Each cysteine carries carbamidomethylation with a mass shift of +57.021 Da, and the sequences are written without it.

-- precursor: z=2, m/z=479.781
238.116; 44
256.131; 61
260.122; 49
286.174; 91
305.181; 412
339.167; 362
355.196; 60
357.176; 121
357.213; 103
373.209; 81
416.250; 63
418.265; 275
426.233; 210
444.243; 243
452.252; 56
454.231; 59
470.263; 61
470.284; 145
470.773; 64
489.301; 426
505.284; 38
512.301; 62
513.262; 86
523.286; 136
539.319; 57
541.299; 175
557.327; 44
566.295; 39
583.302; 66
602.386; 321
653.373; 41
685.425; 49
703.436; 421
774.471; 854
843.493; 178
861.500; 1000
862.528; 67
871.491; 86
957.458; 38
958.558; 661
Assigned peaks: {"305.181": "y3 +SAK", "418.265": "y4 +I", "489.301": "y5 +A", "602.386": "y6 +I", "703.436": "y7 +T", "774.471": "y8 +A", "861.500": "y9 +S", "256.131": "b3 +PSA", "357.176": "b4 +T", "470.263": "b5 +I", "541.299": "b6 +A", "685.425": "y7-H2O", "843.493": "y9-H2O", "238.116": "b3-H2O", "339.167": "b4-H2O", "452.252": "b5-H2O", "523.286": "b6-H2O", "470.773": "parent-H2O++", "958.558": "parent", "260.122": "int. SAT", "286.174": "int. ATI", "357.213": "int. ATIA", "373.209": "int. SATI"}
Peptide matches:
#1 PSATIAISAK	99%
Calculated mass: 957.5495 Da; Protein match: Aminotransferase (CCNA_01603, A0A0H3C8I0); Protein positions: 13-22; Termini: one end was not made by the enzyme; Order not fixed by the main ion series: S8-K10

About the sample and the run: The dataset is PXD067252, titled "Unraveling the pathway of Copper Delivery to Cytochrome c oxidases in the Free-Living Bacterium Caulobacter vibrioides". Derived from Caulobacter vibrioides NA1000. Experimental condition: strain: NA1000; material: whole cells. Enzyme used for proteolysis: trypsin. Run on timsTOF Pro.